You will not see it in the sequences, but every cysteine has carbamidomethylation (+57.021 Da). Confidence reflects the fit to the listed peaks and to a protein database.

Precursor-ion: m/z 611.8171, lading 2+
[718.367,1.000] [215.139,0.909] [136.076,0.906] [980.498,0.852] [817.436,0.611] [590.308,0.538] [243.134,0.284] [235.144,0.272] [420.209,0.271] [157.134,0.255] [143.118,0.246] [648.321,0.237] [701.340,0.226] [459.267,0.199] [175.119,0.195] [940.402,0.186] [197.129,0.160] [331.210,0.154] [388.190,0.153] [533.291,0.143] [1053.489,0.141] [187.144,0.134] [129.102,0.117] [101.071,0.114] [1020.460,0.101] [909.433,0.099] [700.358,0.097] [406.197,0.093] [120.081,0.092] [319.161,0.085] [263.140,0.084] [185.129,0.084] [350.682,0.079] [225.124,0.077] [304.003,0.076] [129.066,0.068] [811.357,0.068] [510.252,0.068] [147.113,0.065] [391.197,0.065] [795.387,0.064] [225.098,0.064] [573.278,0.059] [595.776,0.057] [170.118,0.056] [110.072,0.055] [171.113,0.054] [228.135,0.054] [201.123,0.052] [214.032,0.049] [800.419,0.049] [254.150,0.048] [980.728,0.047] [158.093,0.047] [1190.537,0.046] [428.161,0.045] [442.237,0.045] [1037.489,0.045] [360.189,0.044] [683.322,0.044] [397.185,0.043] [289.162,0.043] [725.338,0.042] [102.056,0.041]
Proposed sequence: EIYVQMQGVR - firm, 99%
PTMs: none | Calculated mass: 1221.6176 Da | Mass error: +1.7 ppm | Share of listed intensity explained: 65% | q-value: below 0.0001 | From protein: cysteine synthase (cysK_1, A0AAI8MLZ8) | Residues: 160-169 | Residues the ladder does not order: E1-I2, G8-V9
Explained peaks: 101.071 imm Q, 102.056 a1, 136.076 imm Y, 158.093 y1-NH3, 175.119 y1, 215.139 a2, 225.124 b2-H2O, 228.135 internal-VQ, 235.144 internal-YV-CO, 243.134 b2, 263.140 internal-YV, 331.210 y3, 388.190 b3-H2O, 391.197 internal-YVQ, 406.197 b3, 442.237 y4-NH3, 459.267 y4, 573.278 y5-NH3, 590.308 y5, 701.340 y6-NH3, 718.367 y6, 817.436 y7, 980.498 y8
Probably mixed in: GITIATSHIEYETENR, charge 3, m/z 611.97; its peaks: 171.113 b2, 289.162 y2, 811.357 y6, 940.402 y7, 1053.489 y8, 1190.537 y9

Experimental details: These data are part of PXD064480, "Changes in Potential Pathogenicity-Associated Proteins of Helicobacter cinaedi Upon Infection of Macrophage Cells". Source organism: Helicobacter cinaedi CCUG 18818 = ATCC BAA-847. Experimental condition: strain: ATCC BAA-847. Enzyme: trypsin. Acquisition was done on Q Exactive HF.